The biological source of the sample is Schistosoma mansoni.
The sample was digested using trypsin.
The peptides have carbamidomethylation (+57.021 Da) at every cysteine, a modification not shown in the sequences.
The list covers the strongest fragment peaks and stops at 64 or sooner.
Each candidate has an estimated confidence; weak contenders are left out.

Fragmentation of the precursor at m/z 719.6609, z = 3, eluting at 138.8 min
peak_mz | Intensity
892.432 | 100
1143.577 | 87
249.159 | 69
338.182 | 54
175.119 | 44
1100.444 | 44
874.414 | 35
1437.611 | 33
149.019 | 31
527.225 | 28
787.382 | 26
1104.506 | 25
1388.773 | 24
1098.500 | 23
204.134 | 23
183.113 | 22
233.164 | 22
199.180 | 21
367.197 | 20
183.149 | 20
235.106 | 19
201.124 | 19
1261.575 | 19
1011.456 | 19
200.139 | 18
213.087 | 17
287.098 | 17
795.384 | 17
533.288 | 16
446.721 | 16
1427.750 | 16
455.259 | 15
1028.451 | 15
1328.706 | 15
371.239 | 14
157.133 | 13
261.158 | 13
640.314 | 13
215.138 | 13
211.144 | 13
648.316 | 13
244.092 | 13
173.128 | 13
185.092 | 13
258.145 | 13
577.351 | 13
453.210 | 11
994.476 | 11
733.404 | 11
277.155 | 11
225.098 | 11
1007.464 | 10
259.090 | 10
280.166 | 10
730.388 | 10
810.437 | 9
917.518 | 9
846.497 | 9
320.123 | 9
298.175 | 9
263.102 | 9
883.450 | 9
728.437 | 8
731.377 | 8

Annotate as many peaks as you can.
204.134	y2
367.197	y3
527.225	y4
640.314	y5
787.382	y6
874.414	y7
1098.500	y9
1261.575	y10
277.155	b2
249.159	a2
287.098	GND internal

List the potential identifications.
LYGNDFSVYSHSFLCYGK - 0.99

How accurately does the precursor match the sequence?
Calc. m/z 719.6631, error -3.0 ppm.

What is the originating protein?
ATP-diphosphohydrolase 1 (ATPDase1, Q7YTA4), residues 262 to 279.

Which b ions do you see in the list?
b2.

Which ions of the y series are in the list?
y2, y3, y4, y5, y6, y7, y9 and y10.